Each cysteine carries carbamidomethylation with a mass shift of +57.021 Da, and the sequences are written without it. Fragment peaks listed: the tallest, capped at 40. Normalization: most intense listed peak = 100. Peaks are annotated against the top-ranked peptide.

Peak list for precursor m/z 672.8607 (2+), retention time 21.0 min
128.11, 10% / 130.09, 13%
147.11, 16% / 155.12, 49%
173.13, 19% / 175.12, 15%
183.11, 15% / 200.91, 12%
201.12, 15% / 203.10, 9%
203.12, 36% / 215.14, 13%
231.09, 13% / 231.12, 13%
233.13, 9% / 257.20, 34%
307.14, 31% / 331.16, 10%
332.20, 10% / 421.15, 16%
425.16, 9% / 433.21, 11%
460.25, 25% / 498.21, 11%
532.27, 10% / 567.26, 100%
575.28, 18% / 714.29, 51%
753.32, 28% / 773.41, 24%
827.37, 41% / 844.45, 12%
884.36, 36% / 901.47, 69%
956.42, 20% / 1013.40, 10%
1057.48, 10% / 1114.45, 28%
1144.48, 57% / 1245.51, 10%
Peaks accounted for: 147.11 is y1+, 460.25 is y6+, 575.28 is y7+, 773.41 is y9+, 844.45 is y10+, 901.47 is y11+, 201.12 is b2+, 130.09 is y1-NH3+, 183.11 is b2-H2O+, 173.13 is a2+, 331.16 is internal SSGV
Rank 1: ISSGVGAVVDGAGGAK, firm
Calculated mass: 1343.7045 Da; Mass error: +1.7 ppm; Bonds covered: 7 of 15; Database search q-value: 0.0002; Protein's organism: Apis mellifera; Precursor neutral mass: 1343.707 Da; Order not fixed by the main ion series: I1-S2, S3-V5, G11-A15
Probably co-isolated: VMTEMGEPYCK [z=2] - 307.14 is y2+, 567.26 is y4+, 753.32 is y6+, 884.36 is y7+, 1013.40 is y8+, 1114.45 is y9+

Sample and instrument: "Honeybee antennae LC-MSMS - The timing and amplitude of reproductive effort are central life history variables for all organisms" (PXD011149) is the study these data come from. Sample origin: Apis mellifera. Enzyme: trypsin. What were the spectra measured on? Q Exactive.